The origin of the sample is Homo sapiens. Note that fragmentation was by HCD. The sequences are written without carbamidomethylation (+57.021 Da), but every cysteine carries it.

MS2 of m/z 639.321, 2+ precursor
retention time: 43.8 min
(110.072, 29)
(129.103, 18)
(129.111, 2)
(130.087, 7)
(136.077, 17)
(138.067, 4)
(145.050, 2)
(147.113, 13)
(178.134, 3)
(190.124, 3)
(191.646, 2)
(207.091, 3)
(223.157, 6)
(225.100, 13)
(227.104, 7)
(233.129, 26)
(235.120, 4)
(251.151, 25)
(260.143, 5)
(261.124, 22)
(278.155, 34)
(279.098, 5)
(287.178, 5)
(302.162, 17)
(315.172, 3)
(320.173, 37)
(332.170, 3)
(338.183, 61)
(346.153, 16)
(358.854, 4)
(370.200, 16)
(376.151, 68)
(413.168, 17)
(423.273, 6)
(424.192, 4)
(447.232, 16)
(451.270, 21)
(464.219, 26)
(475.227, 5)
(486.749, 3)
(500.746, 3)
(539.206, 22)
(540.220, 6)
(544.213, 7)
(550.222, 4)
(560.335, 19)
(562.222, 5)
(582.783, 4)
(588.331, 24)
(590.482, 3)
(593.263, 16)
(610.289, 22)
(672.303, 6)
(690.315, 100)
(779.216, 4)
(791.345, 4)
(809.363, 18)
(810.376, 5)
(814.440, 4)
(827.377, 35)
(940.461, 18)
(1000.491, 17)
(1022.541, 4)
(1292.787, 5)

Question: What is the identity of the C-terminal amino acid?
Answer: K, lysine.

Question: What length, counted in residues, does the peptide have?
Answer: Residue count: 11.

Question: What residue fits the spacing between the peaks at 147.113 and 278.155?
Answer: Observed difference: 131.042. Matching residue: methionine (M). Residue mass: 131.040.

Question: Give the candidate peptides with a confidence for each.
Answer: LSHLHPEGEMK [99%]

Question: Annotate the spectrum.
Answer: y6 = 690.315 | b3 = 338.183 | b3-H2O = 320.173 | y7 = 827.377 | y2 = 278.155 | imm(H) = 110.072 | y4 = 464.219 | internal HL = 251.151 | b5 = 588.331 | b4 = 451.270 | a5 = 560.335 | y7-H2O = 809.363 | y8 = 940.461 | y1-H2O = 129.103 | b9 = 1000.491 | internal PEGE = 413.168 | y5 = 593.263 | y1 = 147.113 | internal SH = 225.100 | internal PEGEM = 544.213 | internal PE = 227.104 | y1-NH3 = 130.087 | internal HL-CO = 223.157 | a4 = 423.273 | y6-H2O = 672.303 | y2-H2O = 260.143 | internal HP = 235.120 | y10^2+ = 582.783 | b9^2+ = 500.746 | internal SH-H2O = 207.091

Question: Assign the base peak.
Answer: The ion observed at m/z 690.315 is y6. It represents the last 6 residues (PEGEMK), charge 1+.